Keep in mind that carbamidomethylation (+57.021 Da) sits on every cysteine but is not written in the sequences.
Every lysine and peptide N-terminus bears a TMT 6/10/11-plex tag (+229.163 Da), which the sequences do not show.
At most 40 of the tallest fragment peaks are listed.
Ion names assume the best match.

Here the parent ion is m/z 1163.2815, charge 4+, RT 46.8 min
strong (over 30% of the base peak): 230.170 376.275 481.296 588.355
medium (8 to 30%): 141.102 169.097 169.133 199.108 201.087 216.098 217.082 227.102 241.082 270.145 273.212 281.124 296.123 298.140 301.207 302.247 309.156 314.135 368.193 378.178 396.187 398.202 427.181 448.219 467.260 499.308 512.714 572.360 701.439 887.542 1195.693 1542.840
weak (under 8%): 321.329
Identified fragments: 376.275 -> y1 +K; 588.355 -> y3 +PD; 701.439 -> y4 +L; 887.542 -> y6 +SV; 1195.693 -> y9 +PPN; 301.207 -> b1 +A; 499.308 -> b3 +PT; 481.296 -> b3-18; 273.212 -> a1; 141.102 -> internal-PA-28; 169.097 -> internal-PA; 199.108 -> internal-PT; 201.087 -> internal-AE; 216.098 -> internal-SQ; 217.082 -> internal-SE; 227.102 -> internal-PE; 270.145 -> internal-TPA; 296.123 -> internal-PES-18; 298.140 -> internal-PAE; 309.156 -> internal-PPN; 314.135 -> internal-PES; 396.187 -> internal-PPNS; 398.202 -> internal-PNSV; 427.181 -> internal-PAEE; 230.170 -> cleaved tag
Call: APTPVSASSEVS[Phospho]PESQEDSETPAEEDSGSEQPPNSVLPDK with an M+1 precursor (15%); else APTPVS[Phospho]ASSEVSPESQEDSETPAEEDSGSEQPPNSVLPDK with an M+1 precursor (5%); else APTPVSASSEVSPESQEDSET[Phospho]PAEEDSGSEQPPNSVLPDK with an M+1 precursor (5%); else APT[Phospho]PVSASSEVSPESQEDSETPAEEDSGSEQPPNSVLPDK with an M+1 precursor (5%)
The fragments leave the site open.
Measured neutral mass: 4649.097 Da (M+1 peak)

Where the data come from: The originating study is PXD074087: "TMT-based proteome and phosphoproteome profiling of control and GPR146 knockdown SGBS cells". Sample source (organism): Homo sapiens. Conditions of this sample: strain: SGBS; material: preadipocyte cells; extract: TiO2-enriched phosphopeptides; multiplexed conditions: control and GPR146 knockdown, 3 replicates each. Proteolytic enzyme: trypsin. Data were collected with HCD fragmentation on Orbitrap Fusion Lumos.